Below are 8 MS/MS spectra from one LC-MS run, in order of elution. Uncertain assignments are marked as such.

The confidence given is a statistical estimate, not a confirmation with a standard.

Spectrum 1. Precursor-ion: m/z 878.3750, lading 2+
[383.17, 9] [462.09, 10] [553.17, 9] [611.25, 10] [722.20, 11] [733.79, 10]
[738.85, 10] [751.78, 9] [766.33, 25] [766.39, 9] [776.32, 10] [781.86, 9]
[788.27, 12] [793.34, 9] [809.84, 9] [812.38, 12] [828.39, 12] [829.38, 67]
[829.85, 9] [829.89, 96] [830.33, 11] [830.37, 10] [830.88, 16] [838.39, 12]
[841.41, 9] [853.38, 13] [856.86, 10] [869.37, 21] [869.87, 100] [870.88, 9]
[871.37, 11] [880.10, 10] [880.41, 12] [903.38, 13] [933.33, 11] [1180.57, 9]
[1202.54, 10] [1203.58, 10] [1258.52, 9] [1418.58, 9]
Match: HTSGNNLVS[Phospho]PDTDYR
Reliability: likely
Other contenders: HTS[Phospho]GNNLVSPDTDYR, unlikely; HT[Phospho]SGNNLVSPDTDYR, unlikely
The peaks do not settle the modification site.
Peak labels under the best match:
[383.17, 9][b4] [462.09, 10][unassigned] [553.17, 9][unassigned] [611.25, 10][b6] [722.20, 11][unassigned] [733.79, 10][unassigned]
[738.85, 10][unassigned] [751.78, 9][unassigned] [766.33, 25][y6] [766.39, 9][unassigned] [776.32, 10][unassigned] [781.86, 9][unassigned]
[788.27, 12][unassigned] [793.34, 9][unassigned] [809.84, 9][y14(2+)] [812.38, 12][unassigned] [828.39, 12][unassigned] [829.38, 67][precursor-H3PO4(2+)]
[829.85, 9][unassigned] [829.89, 96][precursor-H3PO4(2+) M+1] [830.33, 11][unassigned] [830.37, 10][unassigned] [830.88, 16][unassigned] [838.39, 12][unassigned]
[841.41, 9][unassigned] [853.38, 13][unassigned] [856.86, 10][unassigned] [869.37, 21][precursor-H2O(2+)] [869.87, 100][precursor-NH3(2+)] [870.88, 9][unassigned]
[871.37, 11][unassigned] [880.10, 10][unassigned] [880.41, 12][unassigned] [903.38, 13][unassigned] [933.33, 11][y7] [1180.57, 9][unassigned]
[1202.54, 10][unassigned] [1203.58, 10][unassigned] [1258.52, 9][unassigned] [1418.58, 9][b13]

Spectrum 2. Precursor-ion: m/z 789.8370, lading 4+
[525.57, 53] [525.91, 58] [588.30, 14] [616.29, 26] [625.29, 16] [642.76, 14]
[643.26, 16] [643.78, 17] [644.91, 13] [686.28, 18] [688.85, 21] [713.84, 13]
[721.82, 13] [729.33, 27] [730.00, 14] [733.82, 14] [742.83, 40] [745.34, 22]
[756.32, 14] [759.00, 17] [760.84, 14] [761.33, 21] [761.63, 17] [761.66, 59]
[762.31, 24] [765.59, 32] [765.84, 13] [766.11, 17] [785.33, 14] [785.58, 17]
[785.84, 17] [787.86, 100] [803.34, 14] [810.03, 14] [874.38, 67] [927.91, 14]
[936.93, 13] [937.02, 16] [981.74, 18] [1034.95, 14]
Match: SKEGDVEEPTDDS[Phospho]LPTTGDAGGREPMEEK
Reliability: possible
Other contenders: SKEGDVEEPT[Phospho]DDSLPTTGDAGGREPMEEK, unlikely
The peaks do not settle the modification site.
Peak labels under the best match:
[525.57, 53][y15(3+)] [525.91, 58][y15(3+) M+1] [588.30, 14][a6] [616.29, 26][b6] [625.29, 16][unassigned] [642.76, 14][b12-H2O(2+)]
[643.26, 16][b12-NH3(2+)] [643.78, 17][unassigned] [644.91, 13][unassigned] [686.28, 18][b13-H3PO4(2+)] [688.85, 21][unassigned] [713.84, 13][unassigned]
[721.82, 13][unassigned] [729.33, 27][unassigned] [730.00, 14][unassigned] [733.82, 14][unassigned] [742.83, 40][b14-H3PO4(2+)] [745.34, 22][b7]
[756.32, 14][unassigned] [759.00, 17][unassigned] [760.84, 14][unassigned] [761.33, 21][unassigned] [761.63, 17][unassigned] [761.66, 59][y21(3+)]
[762.31, 24][unassigned] [765.59, 32][unassigned] [765.84, 13][unassigned] [766.11, 17][unassigned] [785.33, 14][precursor-H2O(4+)] [785.58, 17][precursor-NH3(4+)]
[785.84, 17][unassigned] [787.86, 100][y15(2+)] [803.34, 14][unassigned] [810.03, 14][unassigned] [874.38, 67][b8] [927.91, 14][y17(2+)]
[936.93, 13][unassigned] [937.02, 16][unassigned] [981.74, 18][unassigned] [1034.95, 14][unassigned]

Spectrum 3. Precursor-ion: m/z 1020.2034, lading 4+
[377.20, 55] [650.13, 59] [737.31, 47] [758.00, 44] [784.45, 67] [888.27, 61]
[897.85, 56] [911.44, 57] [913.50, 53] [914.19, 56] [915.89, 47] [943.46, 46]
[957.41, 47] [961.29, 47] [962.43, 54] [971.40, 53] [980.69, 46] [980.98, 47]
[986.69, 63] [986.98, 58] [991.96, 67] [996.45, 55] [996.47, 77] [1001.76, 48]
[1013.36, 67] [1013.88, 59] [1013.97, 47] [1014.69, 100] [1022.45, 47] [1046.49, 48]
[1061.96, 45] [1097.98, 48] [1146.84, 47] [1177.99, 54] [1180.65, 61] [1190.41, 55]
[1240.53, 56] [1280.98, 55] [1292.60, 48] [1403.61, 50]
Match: NVQQDNSEAGTQPQVQTDAQQTSQS[Phospho]PPSPELTSEENK
Reliability: unlikely
Other contenders: NVQQDNSEAGTQPQVQTDAQQTSQSPPS[Phospho]PELTSEENK, unlikely
The peaks do not settle the modification site.
Peak labels under the best match:
[377.20, 55][unassigned] [650.13, 59][unassigned] [737.31, 47][unassigned] [758.00, 44][unassigned] [784.45, 67][unassigned] [888.27, 61][unassigned]
[897.85, 56][unassigned] [911.44, 57][unassigned] [913.50, 53][unassigned] [914.19, 56][unassigned] [915.89, 47][unassigned] [943.46, 46][unassigned]
[957.41, 47][unassigned] [961.29, 47][unassigned] [962.43, 54][unassigned] [971.40, 53][unassigned] [980.69, 46][unassigned] [980.98, 47][unassigned]
[986.69, 63][unassigned] [986.98, 58][unassigned] [991.96, 67][unassigned] [996.45, 55][unassigned] [996.47, 77][unassigned] [1001.76, 48][unassigned]
[1013.36, 67][unassigned] [1013.88, 59][unassigned] [1013.97, 47][unassigned] [1014.69, 100][unassigned] [1022.45, 47][unassigned] [1046.49, 48][y9]
[1061.96, 45][unassigned] [1097.98, 48][unassigned] [1146.84, 47][unassigned] [1177.99, 54][unassigned] [1180.65, 61][unassigned] [1190.41, 55][unassigned]
[1240.53, 56][unassigned] [1280.98, 55][unassigned] [1292.60, 48][unassigned] [1403.61, 50][y25(2+)]

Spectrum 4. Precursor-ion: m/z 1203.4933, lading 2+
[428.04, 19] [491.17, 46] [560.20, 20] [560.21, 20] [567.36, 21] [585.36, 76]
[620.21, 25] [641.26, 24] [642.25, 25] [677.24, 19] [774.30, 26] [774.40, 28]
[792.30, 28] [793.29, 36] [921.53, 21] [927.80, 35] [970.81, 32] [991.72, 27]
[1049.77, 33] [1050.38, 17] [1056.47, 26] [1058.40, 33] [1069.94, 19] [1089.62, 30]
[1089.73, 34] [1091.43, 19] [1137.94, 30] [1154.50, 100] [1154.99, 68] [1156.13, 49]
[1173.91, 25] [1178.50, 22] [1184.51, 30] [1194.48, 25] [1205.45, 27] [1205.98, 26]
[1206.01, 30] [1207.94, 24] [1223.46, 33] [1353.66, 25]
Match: SSSNDSVDEETAESDTS[Phospho]PVLEK
Reliability: possible
Other contenders: SSSNDSVDEETAES[Phospho]DTSPVLEK, unlikely
The peaks do not settle the modification site.
Peak labels under the best match:
[428.04, 19][unassigned] [491.17, 46][b5] [560.20, 20][b6-H2O] [560.21, 20][unassigned] [567.36, 21][y5-H2O] [585.36, 76][y5]
[620.21, 25][unassigned] [641.26, 24][unassigned] [642.25, 25][unassigned] [677.24, 19][unassigned] [774.30, 26][b8-H2O] [774.40, 28][unassigned]
[792.30, 28][b8] [793.29, 36][unassigned] [921.53, 21][unassigned] [927.80, 35][unassigned] [970.81, 32][unassigned] [991.72, 27][unassigned]
[1049.77, 33][unassigned] [1050.38, 17][b10] [1056.47, 26][unassigned] [1058.40, 33][unassigned] [1069.94, 19][unassigned] [1089.62, 30][unassigned]
[1089.73, 34][unassigned] [1091.43, 19][unassigned] [1137.94, 30][unassigned] [1154.50, 100][precursor-H3PO4(2+)] [1154.99, 68][unassigned] [1156.13, 49][unassigned]
[1173.91, 25][unassigned] [1178.50, 22][unassigned] [1184.51, 30][y10] [1194.48, 25][precursor-H2O(2+)] [1205.45, 27][b12-NH3] [1205.98, 26][unassigned]
[1206.01, 30][unassigned] [1207.94, 24][unassigned] [1223.46, 33][unassigned] [1353.66, 25][unassigned]

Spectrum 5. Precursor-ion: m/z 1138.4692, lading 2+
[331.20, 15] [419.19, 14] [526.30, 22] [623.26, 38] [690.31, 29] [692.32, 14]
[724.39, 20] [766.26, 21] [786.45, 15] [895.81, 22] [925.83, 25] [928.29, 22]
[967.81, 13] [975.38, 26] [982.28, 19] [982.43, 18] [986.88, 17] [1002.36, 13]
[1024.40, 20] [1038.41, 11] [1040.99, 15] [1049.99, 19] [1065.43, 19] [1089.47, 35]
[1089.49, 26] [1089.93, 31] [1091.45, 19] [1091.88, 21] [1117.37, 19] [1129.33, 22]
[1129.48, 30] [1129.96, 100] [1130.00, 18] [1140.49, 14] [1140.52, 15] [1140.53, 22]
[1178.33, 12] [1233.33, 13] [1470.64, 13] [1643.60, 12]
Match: ERRT[Phospho]PS[Phospho]DDEEDNLFAPPK
Reliability: probable
Calculated monoisotopic mass: 2274.9195 Da | Mass error: +1.9 ppm | Order taken from the database: E1-T4, P5-D7, E9-D11, N12-P17
Peak labels:
[331.20, 15][unassigned] [419.19, 14][unassigned] [526.30, 22][unassigned] [623.26, 38][b4] [690.31, 29][unassigned] [692.32, 14][unassigned]
[724.39, 20][unassigned] [766.26, 21][unassigned] [786.45, 15][y7] [895.81, 22][unassigned] [925.83, 25][unassigned] [928.29, 22][unassigned]
[967.81, 13][unassigned] [975.38, 26][unassigned] [982.28, 19][unassigned] [982.43, 18][unassigned] [986.88, 17][y16-H2O(2+)] [1002.36, 13][b7]
[1024.40, 20][unassigned] [1038.41, 11][unassigned] [1040.99, 15][unassigned] [1049.99, 19][unassigned] [1065.43, 19][b17(2+)] [1089.47, 35][unassigned]
[1089.49, 26][precursor-H3PO4(2+)] [1089.93, 31][unassigned] [1091.45, 19][unassigned] [1091.88, 21][unassigned] [1117.37, 19][b8] [1129.33, 22][unassigned]
[1129.48, 30][precursor-H2O(2+)] [1129.96, 100][precursor-NH3(2+)] [1130.00, 18][unassigned] [1140.49, 14][unassigned] [1140.52, 15][unassigned] [1140.53, 22][unassigned]
[1178.33, 12][unassigned] [1233.33, 13][unassigned] [1470.64, 13][unassigned] [1643.60, 12][unassigned]

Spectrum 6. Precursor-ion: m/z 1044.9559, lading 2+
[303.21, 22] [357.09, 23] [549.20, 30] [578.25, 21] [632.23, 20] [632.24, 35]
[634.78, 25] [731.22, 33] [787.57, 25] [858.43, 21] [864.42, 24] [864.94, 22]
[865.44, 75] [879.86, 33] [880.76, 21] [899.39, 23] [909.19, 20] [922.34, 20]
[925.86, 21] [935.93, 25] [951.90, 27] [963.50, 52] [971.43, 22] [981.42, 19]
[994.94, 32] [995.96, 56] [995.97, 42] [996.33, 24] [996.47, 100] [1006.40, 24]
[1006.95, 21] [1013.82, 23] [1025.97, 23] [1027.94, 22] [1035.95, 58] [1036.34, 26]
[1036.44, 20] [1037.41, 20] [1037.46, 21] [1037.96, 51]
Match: SMGTGDT[Phospho]PGLEVPSS[Phospho]PLRK
Reliability: possible
Other contenders: SMGTGDT[Phospho]PGLEVPS[Phospho]SPLRK, unlikely
The peaks do not settle the modification site.
Peak labels under the best match:
[303.21, 22][y2] [357.09, 23][unassigned] [549.20, 30][b6] [578.25, 21][unassigned] [632.23, 20][unassigned] [632.24, 35][b7-H3PO4]
[634.78, 25][unassigned] [731.22, 33][unassigned] [787.57, 25][unassigned] [858.43, 21][y16-H3PO4(2+)] [864.42, 24][y7] [864.94, 22][unassigned]
[865.44, 75][unassigned] [879.86, 33][unassigned] [880.76, 21][unassigned] [899.39, 23][b10-H3PO4] [909.19, 20][unassigned] [922.34, 20][unassigned]
[925.86, 21][unassigned] [935.93, 25][y17(2+)] [951.90, 27][unassigned] [963.50, 52][y8] [971.43, 22][unassigned] [981.42, 19][unassigned]
[994.94, 32][unassigned] [995.96, 56][unassigned] [995.97, 42][precursor-H3PO4(2+)] [996.33, 24][unassigned] [996.47, 100][unassigned] [1006.40, 24][unassigned]
[1006.95, 21][unassigned] [1013.82, 23][unassigned] [1025.97, 23][unassigned] [1027.94, 22][unassigned] [1035.95, 58][precursor-H2O(2+)] [1036.34, 26][unassigned]
[1036.44, 20][precursor-NH3(2+)] [1037.41, 20][unassigned] [1037.46, 21][unassigned] [1037.96, 51][unassigned]

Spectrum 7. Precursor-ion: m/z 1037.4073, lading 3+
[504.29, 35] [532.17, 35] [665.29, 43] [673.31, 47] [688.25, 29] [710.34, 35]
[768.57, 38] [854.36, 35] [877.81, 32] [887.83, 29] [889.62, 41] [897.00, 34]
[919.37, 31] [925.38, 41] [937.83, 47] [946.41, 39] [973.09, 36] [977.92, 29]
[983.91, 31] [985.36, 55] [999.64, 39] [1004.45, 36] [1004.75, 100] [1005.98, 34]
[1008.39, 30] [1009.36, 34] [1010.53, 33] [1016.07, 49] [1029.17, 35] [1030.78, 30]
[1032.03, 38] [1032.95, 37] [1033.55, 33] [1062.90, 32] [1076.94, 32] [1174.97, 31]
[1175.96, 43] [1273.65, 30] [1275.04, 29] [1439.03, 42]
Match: SAT[Phospho]PEPVTDNRDVEDMELS[Phospho]DVEDDGSK
Reliability: unlikely
Other contenders: S[Phospho]ATPEPVTDNRDVEDMELS[Phospho]DVEDDGSK, unlikely; S[Phospho]ATPEPVTDNRDVEDMELSDVEDDGS[Phospho]K, unlikely
The peaks do not settle the modification site.
Peak labels under the best match:
[504.29, 35][unassigned] [532.17, 35][unassigned] [665.29, 43][unassigned] [673.31, 47][unassigned] [688.25, 29][unassigned] [710.34, 35][unassigned]
[768.57, 38][unassigned] [854.36, 35][unassigned] [877.81, 32][unassigned] [887.83, 29][unassigned] [889.62, 41][unassigned] [897.00, 34][unassigned]
[919.37, 31][b16(2+)] [925.38, 41][unassigned] [937.83, 47][unassigned] [946.41, 39][unassigned] [973.09, 36][unassigned] [977.92, 29][unassigned]
[983.91, 31][b17(2+)] [985.36, 55][unassigned] [999.64, 39][unassigned] [1004.45, 36][unassigned] [1004.75, 100][precursor-H3PO4(3+)] [1005.98, 34][unassigned]
[1008.39, 30][unassigned] [1009.36, 34][unassigned] [1010.53, 33][unassigned] [1016.07, 49][unassigned] [1029.17, 35][unassigned] [1030.78, 30][unassigned]
[1032.03, 38][unassigned] [1032.95, 37][unassigned] [1033.55, 33][unassigned] [1062.90, 32][unassigned] [1076.94, 32][unassigned] [1174.97, 31][y20(2+)]
[1175.96, 43][unassigned] [1273.65, 30][unassigned] [1275.04, 29][unassigned] [1439.03, 42][b25(2+)]

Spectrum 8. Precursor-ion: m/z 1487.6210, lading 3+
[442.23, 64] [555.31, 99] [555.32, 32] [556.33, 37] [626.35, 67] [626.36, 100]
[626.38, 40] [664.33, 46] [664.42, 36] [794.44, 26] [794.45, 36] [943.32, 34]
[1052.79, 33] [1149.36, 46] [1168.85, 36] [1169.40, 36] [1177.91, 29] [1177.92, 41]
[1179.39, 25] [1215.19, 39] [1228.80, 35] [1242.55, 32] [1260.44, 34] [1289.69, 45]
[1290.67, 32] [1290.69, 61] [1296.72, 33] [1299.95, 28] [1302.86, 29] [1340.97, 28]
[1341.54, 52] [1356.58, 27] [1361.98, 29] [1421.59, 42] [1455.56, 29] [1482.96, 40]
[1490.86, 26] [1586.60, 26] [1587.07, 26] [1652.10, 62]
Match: [Acetyl]-SAAGLLAPAPAQAGAPPAPEYYPEEDEELES[Phospho]AEDDERS[Phospho]C[Carbamidomethyl]R
Reliability: possible
Peak labels:
[442.23, 64][b5] [555.31, 99][b6] [555.32, 32][unassigned] [556.33, 37][unassigned] [626.35, 67][unassigned] [626.36, 100][b7]
[626.38, 40][unassigned] [664.33, 46][unassigned] [664.42, 36][unassigned] [794.44, 26][b9] [794.45, 36][unassigned] [943.32, 34][unassigned]
[1052.79, 33][unassigned] [1149.36, 46][unassigned] [1168.85, 36][unassigned] [1169.40, 36][y18-NH3(2+)] [1177.91, 29][y18(2+)] [1177.92, 41][unassigned]
[1179.39, 25][unassigned] [1215.19, 39][unassigned] [1228.80, 35][unassigned] [1242.55, 32][unassigned] [1260.44, 34][unassigned] [1289.69, 45][b15]
[1290.67, 32][unassigned] [1290.69, 61][b15 M+1] [1296.72, 33][unassigned] [1299.95, 28][unassigned] [1302.86, 29][unassigned] [1340.97, 28][y20(2+)]
[1341.54, 52][unassigned] [1356.58, 27][unassigned] [1361.98, 29][unassigned] [1421.59, 42][unassigned] [1455.56, 29][unassigned] [1482.96, 40][unassigned]
[1490.86, 26][unassigned] [1586.60, 26][y25(2+)] [1587.07, 26][unassigned] [1652.10, 62][unassigned]

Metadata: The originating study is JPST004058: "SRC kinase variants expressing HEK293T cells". Species of origin: Homo sapiens. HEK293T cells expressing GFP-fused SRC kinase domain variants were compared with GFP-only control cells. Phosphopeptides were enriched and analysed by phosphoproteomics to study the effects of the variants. Experimental condition: strain: HEK293T; material: cell lysate; extract: TiO2 phosphopeptide enrichment; genotype: GFP only (control). Digested with trypsin.